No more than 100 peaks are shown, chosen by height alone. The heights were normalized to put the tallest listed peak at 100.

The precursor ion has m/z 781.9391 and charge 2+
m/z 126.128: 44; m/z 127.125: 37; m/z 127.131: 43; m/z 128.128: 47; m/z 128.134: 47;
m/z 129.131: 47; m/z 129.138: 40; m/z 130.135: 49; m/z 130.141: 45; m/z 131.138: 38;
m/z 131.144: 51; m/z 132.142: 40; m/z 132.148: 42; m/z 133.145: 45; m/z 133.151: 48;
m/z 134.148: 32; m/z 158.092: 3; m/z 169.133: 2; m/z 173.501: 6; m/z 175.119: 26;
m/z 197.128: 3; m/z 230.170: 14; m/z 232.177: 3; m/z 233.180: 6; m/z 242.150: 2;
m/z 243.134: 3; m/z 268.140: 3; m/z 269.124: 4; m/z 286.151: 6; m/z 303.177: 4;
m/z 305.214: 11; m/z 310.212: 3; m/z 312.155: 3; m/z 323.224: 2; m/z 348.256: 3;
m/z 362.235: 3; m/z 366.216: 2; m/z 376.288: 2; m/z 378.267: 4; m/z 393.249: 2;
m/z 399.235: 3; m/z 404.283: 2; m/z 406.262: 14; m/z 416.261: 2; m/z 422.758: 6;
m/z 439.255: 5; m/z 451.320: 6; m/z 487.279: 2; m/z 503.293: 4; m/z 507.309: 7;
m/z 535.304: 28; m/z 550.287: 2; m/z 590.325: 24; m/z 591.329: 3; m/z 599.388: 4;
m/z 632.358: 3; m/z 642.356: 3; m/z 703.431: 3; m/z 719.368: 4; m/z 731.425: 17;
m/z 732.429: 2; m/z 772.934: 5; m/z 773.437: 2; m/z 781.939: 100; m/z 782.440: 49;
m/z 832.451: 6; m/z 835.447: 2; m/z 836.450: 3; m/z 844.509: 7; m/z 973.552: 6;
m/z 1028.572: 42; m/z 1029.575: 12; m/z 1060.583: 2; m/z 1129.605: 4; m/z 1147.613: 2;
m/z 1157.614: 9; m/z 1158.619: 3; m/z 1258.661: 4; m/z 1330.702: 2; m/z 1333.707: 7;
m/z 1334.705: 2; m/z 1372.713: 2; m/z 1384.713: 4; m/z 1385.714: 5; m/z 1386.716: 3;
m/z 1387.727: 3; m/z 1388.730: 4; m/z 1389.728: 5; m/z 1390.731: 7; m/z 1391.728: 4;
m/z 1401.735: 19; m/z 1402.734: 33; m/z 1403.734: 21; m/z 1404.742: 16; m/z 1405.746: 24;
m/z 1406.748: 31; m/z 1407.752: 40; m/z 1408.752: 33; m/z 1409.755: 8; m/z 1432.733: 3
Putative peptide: [+304.2071]-TEPVLESSLQR - high, 99%
Formula: C61[13C]7H116N16[15N]2O23; Precursor error: +0.0 ppm; Bond coverage: 10 of 10; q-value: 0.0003; Measured neutral mass: 1561.864 Da
Interpreted peaks:
- 126.128: tag reporter
- 127.125: tag reporter
- 127.131: tag reporter
- 128.128: tag reporter
- 128.134: tag reporter
- 129.131: tag reporter
- 129.138: tag reporter
- 130.135: tag reporter
- 130.141: tag reporter
- 131.138: tag reporter
- 131.144: tag reporter
- 132.142: tag reporter
- 132.148: tag reporter
- 133.145: tag reporter
- 133.151: tag reporter
- 134.148: tag reporter
- 158.092: y1-NH3
- 169.133: int PV-CO
- 175.119: y1
- 197.128: int PV
- 242.150: int LQ
- 243.134: int LE
- 286.151: y2-NH3
- 303.177: y2
- 305.214: whole tag
- 310.212: int PVL
- 378.267: a1
- 399.235: y3-NH3
- 406.262: b1
- 416.261: y3
- 439.255: int EPVL
- 503.293: y4
- 507.309: a2
- 535.304: b2
- 590.325: y5
- 591.329: y5 M+1
- 632.358: b3
- 703.431: a4
- 719.368: y6
- 731.425: b4
- 732.429: b4 M+1
- 772.934: precursor-H2O++
- 773.437: precursor-H2O++ M+1
- 781.939: precursor++
- 782.440: precursor++ M+1
- 832.451: y7
- 844.509: b5
- 973.552: b6
- 1028.572: y9
- 1029.575: y9 M+1
- 1060.583: b7
- 1129.605: b8-H2O
- 1147.613: b8
- 1157.614: y10
- 1158.619: y10 M+1

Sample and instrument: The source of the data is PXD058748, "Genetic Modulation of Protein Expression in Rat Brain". This one is from Rattus norvegicus. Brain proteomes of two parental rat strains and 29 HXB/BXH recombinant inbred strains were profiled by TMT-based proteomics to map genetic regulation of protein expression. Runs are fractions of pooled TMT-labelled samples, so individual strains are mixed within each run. Recorded for this sample: material: whole brain. Enzyme: trypsin. MS2 spectra: HCD, acquired on Orbitrap Fusion.